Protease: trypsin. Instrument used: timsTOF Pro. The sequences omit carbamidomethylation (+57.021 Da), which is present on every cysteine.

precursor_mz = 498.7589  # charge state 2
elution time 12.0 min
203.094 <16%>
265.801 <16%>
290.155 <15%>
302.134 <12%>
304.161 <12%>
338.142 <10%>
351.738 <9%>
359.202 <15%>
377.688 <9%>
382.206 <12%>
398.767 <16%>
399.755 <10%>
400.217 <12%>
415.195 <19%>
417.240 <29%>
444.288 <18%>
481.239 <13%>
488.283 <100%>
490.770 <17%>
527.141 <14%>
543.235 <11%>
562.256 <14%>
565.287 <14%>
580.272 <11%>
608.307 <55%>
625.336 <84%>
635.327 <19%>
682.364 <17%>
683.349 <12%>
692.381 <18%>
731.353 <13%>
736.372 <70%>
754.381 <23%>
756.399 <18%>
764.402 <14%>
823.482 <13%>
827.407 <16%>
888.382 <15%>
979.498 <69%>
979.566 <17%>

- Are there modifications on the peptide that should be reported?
  None to report.

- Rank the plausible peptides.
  {"ELEHALER": 0.99}

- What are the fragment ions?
  y4 = 488.283, y5 = 625.336, y6-H2O = 736.372, y5-NH3 = 608.307, y3 = 417.240, y6 = 754.381, b5-H2O = 562.256, y3-NH3 = 400.217, y2 = 304.161, b5 = 580.272, int EHA = 338.142

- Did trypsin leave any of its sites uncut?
  Zero.

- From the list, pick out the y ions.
  y2, y3, y4, y5 and y6.

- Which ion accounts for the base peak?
  It is y4 at m/z 488.283: the last 4 residues (ALER), charge 1+.